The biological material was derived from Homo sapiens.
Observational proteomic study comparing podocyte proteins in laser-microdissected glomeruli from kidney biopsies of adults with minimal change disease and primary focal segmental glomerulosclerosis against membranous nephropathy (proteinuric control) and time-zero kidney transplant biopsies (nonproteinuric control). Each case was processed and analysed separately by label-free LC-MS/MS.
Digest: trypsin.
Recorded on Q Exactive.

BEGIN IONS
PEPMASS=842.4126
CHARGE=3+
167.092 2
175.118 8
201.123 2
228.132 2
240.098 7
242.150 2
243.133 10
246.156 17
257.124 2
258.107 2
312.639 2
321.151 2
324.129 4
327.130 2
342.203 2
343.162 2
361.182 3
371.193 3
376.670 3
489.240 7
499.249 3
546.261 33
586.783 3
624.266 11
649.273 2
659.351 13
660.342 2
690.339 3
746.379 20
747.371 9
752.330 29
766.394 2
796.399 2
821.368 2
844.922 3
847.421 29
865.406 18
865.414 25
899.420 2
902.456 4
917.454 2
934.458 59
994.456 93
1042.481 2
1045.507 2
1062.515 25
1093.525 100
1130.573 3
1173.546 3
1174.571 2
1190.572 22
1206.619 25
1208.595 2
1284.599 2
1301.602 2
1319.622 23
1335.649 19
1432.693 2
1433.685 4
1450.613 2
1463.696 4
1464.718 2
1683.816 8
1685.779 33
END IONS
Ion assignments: 175.118: y1+ +R, 246.156: y2+ +A, 361.182: y3+ +D, 489.240: y4+ +Q, 546.261: y5+ +G, 659.351: y6+ +L, 746.379: y7+ +S, 847.421: y8+ +T, 934.458: y9+ +S, 1062.515: y10+ +Q, 1190.572: y11+ +Q, 1319.622: y12+ +E, 1432.693: y13+ +L, 766.394: y14++ +V, 324.129: b2+ +H[Carbamidomethyl]E, 624.266: b5+ +TAQ, 312.639: b5++, 752.330: b6+ +Q, 376.670: b6++, 865.414: b7+ +L, 994.456: b8+ +E, 1093.525: b9+ +V, 1335.649: b11+ +LE, 1463.696: b12+ +Q, 1173.546: y11-NH3+, 586.783: y11-H2O++, 1301.602: y12-H2O+, 167.092: a1+, 201.123: internal-SL, 240.098: internal-EQ-H2O, 242.150: internal-QL, 243.133: internal-LE, 257.124: internal-QQ, 258.107: internal-EQ, 342.203: internal-LEV, 371.193: internal-QLE, 499.249: internal-QQLE
Match: H[Carbamidomethyl]ETAQQLEVLEQQSTSLGQDAR (confidence 55%); else [Carbamidomethyl]-HETAQQLEVLEQQSTSLGQDAR (confidence 15%); else HE[Carbamidomethyl]TAQQLEVLEQQSTSLGQDAR (confidence 5%); else none of these (confidence 25%)
The peaks do not settle the modification site.